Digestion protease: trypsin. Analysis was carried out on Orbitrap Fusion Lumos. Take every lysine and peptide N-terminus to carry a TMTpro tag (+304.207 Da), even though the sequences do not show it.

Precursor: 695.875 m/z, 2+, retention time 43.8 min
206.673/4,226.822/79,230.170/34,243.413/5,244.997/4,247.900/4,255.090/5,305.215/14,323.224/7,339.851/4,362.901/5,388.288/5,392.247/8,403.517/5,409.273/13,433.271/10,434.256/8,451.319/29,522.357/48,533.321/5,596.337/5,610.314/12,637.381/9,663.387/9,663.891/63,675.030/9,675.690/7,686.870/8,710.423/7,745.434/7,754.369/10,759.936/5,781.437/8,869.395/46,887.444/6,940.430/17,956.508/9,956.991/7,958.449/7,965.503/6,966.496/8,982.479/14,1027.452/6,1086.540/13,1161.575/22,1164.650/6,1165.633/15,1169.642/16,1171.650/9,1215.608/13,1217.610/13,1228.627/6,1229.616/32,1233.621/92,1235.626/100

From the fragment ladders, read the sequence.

Precursor m/z 695.875, charge 2+, neutral mass 1389.735 Da.

Reading from the C-terminal end, the y series starts at water plus a proton (19.018):
y1 451.319: +432.301 = K(+304.21)
y2 522.357: +71.038 = A
y3 637.381: +115.024 = D
y5 781.437: +144.056 = a gap (could be G + S, in either order)
MH+ minus the last y ion: 609.31 = a gap (residues unknown)

Reading from the N-terminal end, the b series starts at a proton (1.007):
b1 392.247: +391.240 = S with the terminal +304.21
b? 610.314: +218.067 = a gap (could be A + M(+15.99), or M + S, in either order)
b? 754.369: +144.055 = a gap (could be G + S, in either order)
b? 869.395: +115.026 = D
b? 940.430: +71.035 = A
Remaining mass between the last b ion and MH+ - H2O: 432.30 = K(+304.21)

So far the sequence reads S[gap 218.067][gap 144.055]DAK, with masses in place of the unread parts.

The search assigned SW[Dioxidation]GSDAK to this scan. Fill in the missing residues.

W[Dioxidation] accounts for the 218.067 gap (calc. 218.069).
GS accounts for the 144.055 gap (calc. 144.053).
Whole peptide: calculated 1389.739 Da, measured 1389.735.

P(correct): 90%
Fragment annotation: 522.357 (y2+), 869.395 (b5+), 451.319 (y1+), 940.430 (b6+), 982.479 (y6-NH3+), 305.215 (intact tag), 610.314 (b2+), 754.369 (b4+), 637.381 (y3+), 686.870 (p-H2O++), 392.247 (b1+), 781.437 (y5+)